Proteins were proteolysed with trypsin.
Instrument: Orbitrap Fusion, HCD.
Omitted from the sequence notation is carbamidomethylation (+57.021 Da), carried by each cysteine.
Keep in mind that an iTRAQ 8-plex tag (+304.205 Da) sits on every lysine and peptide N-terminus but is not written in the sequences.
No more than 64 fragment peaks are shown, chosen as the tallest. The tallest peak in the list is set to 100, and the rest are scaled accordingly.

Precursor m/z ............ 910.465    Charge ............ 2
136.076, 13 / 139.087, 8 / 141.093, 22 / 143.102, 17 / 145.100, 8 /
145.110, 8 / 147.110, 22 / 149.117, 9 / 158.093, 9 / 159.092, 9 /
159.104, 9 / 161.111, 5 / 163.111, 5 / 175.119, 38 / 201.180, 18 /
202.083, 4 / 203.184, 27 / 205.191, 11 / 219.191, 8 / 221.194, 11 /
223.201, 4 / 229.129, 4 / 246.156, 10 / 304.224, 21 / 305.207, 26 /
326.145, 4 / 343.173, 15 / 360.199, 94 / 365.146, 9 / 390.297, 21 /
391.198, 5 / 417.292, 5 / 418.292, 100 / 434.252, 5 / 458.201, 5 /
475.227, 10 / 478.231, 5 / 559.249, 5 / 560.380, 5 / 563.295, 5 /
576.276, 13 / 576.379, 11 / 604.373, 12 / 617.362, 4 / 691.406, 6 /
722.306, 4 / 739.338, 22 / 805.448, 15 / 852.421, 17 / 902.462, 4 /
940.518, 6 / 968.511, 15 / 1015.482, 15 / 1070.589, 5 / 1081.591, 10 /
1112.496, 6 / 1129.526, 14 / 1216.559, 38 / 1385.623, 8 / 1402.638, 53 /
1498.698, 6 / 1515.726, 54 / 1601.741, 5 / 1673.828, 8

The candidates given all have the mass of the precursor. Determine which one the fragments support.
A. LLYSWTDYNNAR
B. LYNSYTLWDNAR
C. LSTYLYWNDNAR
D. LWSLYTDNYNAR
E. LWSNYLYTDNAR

Choice E, LWSNYLYTDNAR.

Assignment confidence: secure
Peak assignments: 175.119 y1; 246.156 y2; 360.199 y3; 475.227 y4; 576.276 y5; 739.338 y6; 852.421 y7; 1015.482 y8; 1129.526 y9; 1216.559 y10; 1402.638 y11; 418.292 b1; 604.373 b2; 691.406 b3; 805.448 b4; 968.511 b5; 1081.591 b6; 158.093 y1-17; 229.129 y2-17; 343.173 y3-17; 458.201 y4-17; 559.249 y5-17; 722.306 y6-17; 1112.496 y9-17; 1385.623 y11-17; 390.297 a1; 576.379 a2; 940.518 a5; 202.083 int(SN); 365.146 int(SNY); 391.198 int(NYL); 478.231 int(SNYL); 136.076 immonium Y; 159.092 immonium W